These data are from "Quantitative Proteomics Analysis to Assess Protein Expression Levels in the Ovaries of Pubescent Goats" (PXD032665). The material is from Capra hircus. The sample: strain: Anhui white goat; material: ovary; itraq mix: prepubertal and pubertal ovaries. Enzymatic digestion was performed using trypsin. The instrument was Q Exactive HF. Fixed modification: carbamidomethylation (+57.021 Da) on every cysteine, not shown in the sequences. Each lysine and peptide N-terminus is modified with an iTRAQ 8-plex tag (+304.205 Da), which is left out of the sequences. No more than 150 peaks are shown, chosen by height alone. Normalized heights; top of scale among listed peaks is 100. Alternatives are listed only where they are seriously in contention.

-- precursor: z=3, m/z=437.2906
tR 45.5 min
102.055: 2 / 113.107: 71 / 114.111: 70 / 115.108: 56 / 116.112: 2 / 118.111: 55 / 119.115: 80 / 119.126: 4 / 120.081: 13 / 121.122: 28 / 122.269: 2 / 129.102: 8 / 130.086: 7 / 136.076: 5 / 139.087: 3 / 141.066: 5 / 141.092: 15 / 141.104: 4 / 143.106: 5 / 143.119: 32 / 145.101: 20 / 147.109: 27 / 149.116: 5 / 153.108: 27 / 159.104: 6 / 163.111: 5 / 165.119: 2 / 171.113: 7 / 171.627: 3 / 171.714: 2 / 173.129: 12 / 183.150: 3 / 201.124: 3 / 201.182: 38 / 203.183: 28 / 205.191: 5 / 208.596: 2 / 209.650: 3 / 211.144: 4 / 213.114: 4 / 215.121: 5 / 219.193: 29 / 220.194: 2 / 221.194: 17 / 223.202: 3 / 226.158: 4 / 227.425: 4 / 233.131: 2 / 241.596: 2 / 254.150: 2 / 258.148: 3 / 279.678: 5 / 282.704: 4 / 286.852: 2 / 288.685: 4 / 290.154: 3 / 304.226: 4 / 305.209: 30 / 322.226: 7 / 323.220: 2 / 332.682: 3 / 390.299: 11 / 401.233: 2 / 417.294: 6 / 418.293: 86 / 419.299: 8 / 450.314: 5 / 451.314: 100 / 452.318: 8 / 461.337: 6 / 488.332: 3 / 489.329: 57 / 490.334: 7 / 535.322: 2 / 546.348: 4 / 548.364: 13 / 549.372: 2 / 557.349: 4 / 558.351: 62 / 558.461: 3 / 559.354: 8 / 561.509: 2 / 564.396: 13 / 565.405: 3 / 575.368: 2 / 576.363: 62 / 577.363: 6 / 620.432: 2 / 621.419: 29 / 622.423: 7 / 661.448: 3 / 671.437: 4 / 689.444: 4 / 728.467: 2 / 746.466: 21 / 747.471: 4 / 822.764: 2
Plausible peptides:
1) LASLGLK (strong, 95%)
Chemical formula: C46[13C]14H108N14[15N]2O15; Calculated mass: 1308.8590 Da; Precursor error: -6.9 ppm; Intensity explained: 69%; Cleavages seen: 6 of 6; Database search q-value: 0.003; Protein match: Serine/threonine-protein phosphatase PGAM5, mitochondrial (PGAM5, A0A452F7T9); Residues: 135-141; Order not fixed by the main ion series: none
Explained peaks: y1 = 451.314, y1^2 = 226.158, y2 = 564.396, y2^2 = 282.704, y3 = 621.419, b1 = 418.293, b2 = 489.329, b3 = 576.363, b4 = 689.444, b5 = 746.466, b3-18 = 558.351, b4-18 = 671.437, a1 = 390.299, a2 = 461.337, a3 = 548.364, a4 = 661.448, internal LG = 171.113, internal SL-28 = 173.129, internal SL = 201.124, whole tag = 305.209, tag reporter = 113.107, tag reporter = 114.111, tag reporter = 115.108, tag reporter = 116.112, tag reporter = 118.111, tag reporter = 119.115, tag reporter = 121.122, b1 13C = 419.299, y1 13C = 452.318, b2 13C = 490.334, a3 13C = 549.372, b3-18 13C = 559.354, y2 13C = 565.405, b3 13C = 577.363, y3 13C = 622.423, b5 13C = 747.471